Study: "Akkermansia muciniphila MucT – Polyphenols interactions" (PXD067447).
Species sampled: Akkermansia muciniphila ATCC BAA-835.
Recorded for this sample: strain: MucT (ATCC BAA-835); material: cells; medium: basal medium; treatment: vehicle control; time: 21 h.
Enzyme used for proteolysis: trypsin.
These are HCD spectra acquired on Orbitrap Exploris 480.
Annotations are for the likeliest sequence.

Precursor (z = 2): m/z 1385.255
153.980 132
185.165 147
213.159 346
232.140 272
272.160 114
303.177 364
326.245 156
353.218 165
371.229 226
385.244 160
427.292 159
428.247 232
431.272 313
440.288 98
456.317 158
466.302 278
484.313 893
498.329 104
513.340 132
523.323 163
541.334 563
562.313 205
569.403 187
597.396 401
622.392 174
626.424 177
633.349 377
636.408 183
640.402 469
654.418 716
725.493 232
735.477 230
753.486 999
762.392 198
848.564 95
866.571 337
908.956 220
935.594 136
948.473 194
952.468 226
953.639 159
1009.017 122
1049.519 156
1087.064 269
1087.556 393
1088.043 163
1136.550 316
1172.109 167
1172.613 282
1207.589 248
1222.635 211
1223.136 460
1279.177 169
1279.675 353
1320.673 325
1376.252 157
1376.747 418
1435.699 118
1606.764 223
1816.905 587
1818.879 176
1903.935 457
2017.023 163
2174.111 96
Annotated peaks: 185.165 a2 | 213.159 b2 | 232.140 y2 | 272.160 int ITG | 303.177 y3 | 326.245 b3 | 371.229 int VITG | 385.244 int ITGI | 427.292 b4 | 431.272 y4 | 456.317 a5 | 466.302 b5-H2O | 484.313 b5 | 562.313 y5 | 569.403 a6 | 597.396 b6 | 626.424 a7 | 633.349 y6 | 636.408 b7-H2O | 654.418 b7 | 725.493 a8 | 735.477 b8-H2O | 753.486 b8 | 762.392 y7 | 848.564 b9-H2O | 866.571 b9 | 908.956 y17^2 | 935.594 b10-H2O | 948.473 y8 | 952.468 y18^2 | 1009.017 y19^2 | 1049.519 y9 | 1087.064 y21^2 | 1087.556 y21^2 iso1 | 1136.550 y10 | 1172.109 y23^2 | 1172.613 y23^2 iso1 | 1207.589 y11 | 1222.635 y24^2 | 1223.136 y24^2 iso1 | 1279.177 y25^2 | 1279.675 y25^2 iso1 | 1320.673 y12 | 1376.252 precursor-H2O^2 | 1376.747 precursor-NH3^2 | 1435.699 y13 | 1606.764 y15 | 1816.905 y17 | 1903.935 y18 | 2017.023 y19
First choice: IVITGIGVISPLGNDLASTWEAMKAGR, firm, 99%
Theoretical neutral mass: 2768.4895 Da; Matched intensity: 83%; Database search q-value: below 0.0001; Source protein: 3-oxoacyl-[acyl-carrier-protein] synthase 2 (Amuc_1327, B2UKM8)